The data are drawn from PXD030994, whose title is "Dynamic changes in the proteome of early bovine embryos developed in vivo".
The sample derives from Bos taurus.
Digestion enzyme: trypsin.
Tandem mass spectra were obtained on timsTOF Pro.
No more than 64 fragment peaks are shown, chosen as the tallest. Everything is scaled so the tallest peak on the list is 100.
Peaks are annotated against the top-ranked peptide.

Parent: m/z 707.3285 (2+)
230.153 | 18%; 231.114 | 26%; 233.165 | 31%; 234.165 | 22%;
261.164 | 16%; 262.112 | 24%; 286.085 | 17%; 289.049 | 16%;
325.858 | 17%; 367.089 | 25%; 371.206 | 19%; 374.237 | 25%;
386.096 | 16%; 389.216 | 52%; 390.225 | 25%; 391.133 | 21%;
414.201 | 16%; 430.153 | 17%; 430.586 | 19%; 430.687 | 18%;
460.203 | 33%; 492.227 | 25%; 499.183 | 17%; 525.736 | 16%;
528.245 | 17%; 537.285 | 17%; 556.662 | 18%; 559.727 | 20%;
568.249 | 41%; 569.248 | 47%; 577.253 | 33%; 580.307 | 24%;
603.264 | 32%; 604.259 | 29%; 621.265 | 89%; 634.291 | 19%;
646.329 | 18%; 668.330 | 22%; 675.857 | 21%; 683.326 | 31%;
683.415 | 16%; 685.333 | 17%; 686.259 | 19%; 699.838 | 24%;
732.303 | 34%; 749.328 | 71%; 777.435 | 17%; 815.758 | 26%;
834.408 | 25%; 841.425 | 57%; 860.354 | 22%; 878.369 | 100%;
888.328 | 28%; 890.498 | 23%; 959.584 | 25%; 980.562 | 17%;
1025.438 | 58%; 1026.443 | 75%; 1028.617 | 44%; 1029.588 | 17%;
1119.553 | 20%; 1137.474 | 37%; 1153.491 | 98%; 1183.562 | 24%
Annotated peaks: [(492.227, "y4"), (621.265, "y5"), (749.328, "y6"), (878.369, "y7"), (1025.438, "y8"), (1153.491, "y9"), (577.253, "y9(2+)"), (389.216, "b3"), (603.264, "y5-H2O"), (732.303, "y6-NH3"), (860.354, "y7-H2O"), (430.687, "y7-H2O(2+)"), (568.249, "y9-H2O(2+)"), (371.206, "b3-H2O"), (233.165, "a2"), (1026.443, "y8 13C")]
Interpretation: FIQFEQEEDTK (confidence 0.99)
Modifications: none | Chemical formula: C63H92N14O23 | Error: -2.5 ppm | Matched intensity: 42% | Protein: Ufm1-specific protease 2 (UFSP2, E1BK69) | Residues: 87-97 | Species: Bos taurus | Precursor neutral mass: 1412.642 Da